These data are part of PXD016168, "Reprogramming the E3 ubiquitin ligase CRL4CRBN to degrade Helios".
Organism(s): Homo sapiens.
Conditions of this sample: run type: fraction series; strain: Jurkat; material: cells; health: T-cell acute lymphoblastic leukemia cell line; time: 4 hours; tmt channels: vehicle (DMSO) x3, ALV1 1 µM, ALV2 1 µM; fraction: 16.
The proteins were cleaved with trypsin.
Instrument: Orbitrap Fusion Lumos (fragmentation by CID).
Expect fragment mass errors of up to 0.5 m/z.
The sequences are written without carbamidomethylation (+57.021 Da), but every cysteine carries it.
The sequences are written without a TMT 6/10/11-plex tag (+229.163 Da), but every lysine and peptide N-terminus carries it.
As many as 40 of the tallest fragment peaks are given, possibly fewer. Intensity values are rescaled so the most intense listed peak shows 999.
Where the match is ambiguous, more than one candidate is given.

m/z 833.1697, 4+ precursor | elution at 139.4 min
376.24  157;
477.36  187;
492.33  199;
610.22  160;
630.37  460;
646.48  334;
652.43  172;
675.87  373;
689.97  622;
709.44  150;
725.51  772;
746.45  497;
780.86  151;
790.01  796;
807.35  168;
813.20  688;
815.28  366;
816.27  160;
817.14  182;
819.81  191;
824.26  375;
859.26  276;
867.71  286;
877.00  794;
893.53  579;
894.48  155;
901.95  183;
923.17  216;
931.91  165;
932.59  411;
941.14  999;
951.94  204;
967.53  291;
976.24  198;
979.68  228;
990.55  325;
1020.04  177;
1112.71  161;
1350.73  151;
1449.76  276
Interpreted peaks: y1 (376.24); y2 (477.36); y9²⁺ (646.48); y10²⁺ (689.97); y11²⁺ (746.45); y12²⁺ (790.01); y15²⁺ (941.14); y20³⁺ (813.20); b2 (492.33); b3 (652.43); b4 (709.44); b6 (893.53); b10 (1350.73); b10²⁺ (675.87); b11 (1449.76); b11²⁺ (725.51); b17²⁺ (1020.04); b19²⁺ (1112.71); b14-H2O²⁺ (867.71); b16-H2O²⁺ (967.53); b7 or y16²⁺ (990.55); b6 isotope (894.48)
Top hit: VYCGPSPSCLVQSSSLSNAHIDYTTK (prob. 99%)
Mods: only the fixed ones
Error: +0.7 ppm
Explained intensity: 63%
Cleavages seen: 13 of 25
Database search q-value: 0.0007
Protein match: Host cell factor 1 (HCFC1, P51610)
Location: 1951-1976
Species: Homo sapiens
Neutral mass: 3328.650 Da
Order not shown by the fragments: V1-Y2, P5-S6, P7-L10, Q12-S14, N18-A19, H20-T24